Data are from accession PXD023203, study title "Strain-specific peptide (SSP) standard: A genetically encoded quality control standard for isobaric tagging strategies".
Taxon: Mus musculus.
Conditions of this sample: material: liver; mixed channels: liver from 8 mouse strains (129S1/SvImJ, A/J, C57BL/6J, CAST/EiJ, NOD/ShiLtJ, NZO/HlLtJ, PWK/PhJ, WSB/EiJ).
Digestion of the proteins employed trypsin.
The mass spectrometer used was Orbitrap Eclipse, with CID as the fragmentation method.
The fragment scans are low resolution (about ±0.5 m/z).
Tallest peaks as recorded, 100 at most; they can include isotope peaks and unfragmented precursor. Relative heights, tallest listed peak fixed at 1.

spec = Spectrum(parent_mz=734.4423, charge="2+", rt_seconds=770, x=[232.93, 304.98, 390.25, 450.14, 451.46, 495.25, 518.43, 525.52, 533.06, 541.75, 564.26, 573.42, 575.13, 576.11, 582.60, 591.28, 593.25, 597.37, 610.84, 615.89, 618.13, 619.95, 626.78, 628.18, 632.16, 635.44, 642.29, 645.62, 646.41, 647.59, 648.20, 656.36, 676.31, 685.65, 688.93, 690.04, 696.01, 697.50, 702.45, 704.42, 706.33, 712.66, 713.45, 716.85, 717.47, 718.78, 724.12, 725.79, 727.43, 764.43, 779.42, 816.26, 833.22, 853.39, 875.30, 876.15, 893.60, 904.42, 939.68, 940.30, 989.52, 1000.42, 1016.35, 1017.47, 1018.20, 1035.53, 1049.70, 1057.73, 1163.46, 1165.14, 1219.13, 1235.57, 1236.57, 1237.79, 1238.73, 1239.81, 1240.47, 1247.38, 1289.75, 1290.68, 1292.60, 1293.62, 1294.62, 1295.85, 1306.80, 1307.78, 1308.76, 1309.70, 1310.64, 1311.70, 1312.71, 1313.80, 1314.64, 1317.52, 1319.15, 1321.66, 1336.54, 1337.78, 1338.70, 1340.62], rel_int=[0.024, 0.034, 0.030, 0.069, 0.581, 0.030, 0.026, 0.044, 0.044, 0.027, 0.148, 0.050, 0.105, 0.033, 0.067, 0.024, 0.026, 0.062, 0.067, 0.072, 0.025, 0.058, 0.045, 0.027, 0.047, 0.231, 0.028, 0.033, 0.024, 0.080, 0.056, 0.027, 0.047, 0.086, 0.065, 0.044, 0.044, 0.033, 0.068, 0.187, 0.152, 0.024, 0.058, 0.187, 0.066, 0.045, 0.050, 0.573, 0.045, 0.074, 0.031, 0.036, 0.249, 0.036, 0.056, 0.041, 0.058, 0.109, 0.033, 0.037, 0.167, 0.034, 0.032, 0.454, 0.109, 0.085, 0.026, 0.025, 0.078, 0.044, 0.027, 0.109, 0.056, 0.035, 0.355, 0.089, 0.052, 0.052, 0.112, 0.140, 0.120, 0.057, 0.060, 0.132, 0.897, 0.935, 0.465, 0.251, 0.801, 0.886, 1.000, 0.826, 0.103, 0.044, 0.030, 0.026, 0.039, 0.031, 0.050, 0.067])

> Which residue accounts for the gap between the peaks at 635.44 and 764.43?
The residue mass of glutamate (E) is 129.04, which matches the gap of 128.99.

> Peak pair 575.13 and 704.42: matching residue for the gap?
The separation is 129.29, consistent with glutamate (E) at residue mass 129.04.

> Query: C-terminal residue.
Lysine (K)

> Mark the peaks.
451.46 = y1+ | 564.26 = y2+ | 575.13 = b2+ | 576.11 = b2+ M+1 | 635.44 = y3+ | 676.31 = a3+ | 704.42 = b3+ | 725.79 = prec-H2O++ | 764.43 = y4+ | 833.22 = b4+ | 893.60 = y5+ | 904.42 = b5+ | 989.52 = a6+ | 1000.42 = b6-NH3+ | 1017.47 = b6+ | 1049.70 = y6+

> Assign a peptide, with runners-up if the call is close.
[+304.2071]-NREEAIK[+304.2071]
How sure: 0.99

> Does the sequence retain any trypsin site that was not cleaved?
The number of missed sites is 1: after R2.

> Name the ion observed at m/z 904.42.
m/z: 904.42 | Ion: b5+ | Description: the first 5 residues (NREEA), charge 1+